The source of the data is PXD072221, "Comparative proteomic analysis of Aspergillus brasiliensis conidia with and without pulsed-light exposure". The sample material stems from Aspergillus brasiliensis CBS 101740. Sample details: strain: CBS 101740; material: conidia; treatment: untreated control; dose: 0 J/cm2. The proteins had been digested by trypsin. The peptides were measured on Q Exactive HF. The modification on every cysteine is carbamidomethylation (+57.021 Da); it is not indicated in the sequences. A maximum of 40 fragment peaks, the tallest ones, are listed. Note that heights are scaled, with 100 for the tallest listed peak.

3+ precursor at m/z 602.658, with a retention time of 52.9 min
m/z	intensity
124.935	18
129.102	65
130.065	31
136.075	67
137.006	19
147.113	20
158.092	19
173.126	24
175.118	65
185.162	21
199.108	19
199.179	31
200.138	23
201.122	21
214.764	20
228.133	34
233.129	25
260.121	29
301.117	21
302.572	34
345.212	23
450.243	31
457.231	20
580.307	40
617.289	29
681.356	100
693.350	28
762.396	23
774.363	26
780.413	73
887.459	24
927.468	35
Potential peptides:
1) LLQNHSSFVVTYLER, 90%
Modifications: none
Formula: C82H128N22O24
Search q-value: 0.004
Assigned peaks: immonium Y at 136.075; y1-NH3 at 158.092; internal VT-CO at 173.126; y1 at 175.118; a2 at 199.179; internal VT at 201.122; y4 at 580.307; y5 at 681.356; b8 at 927.468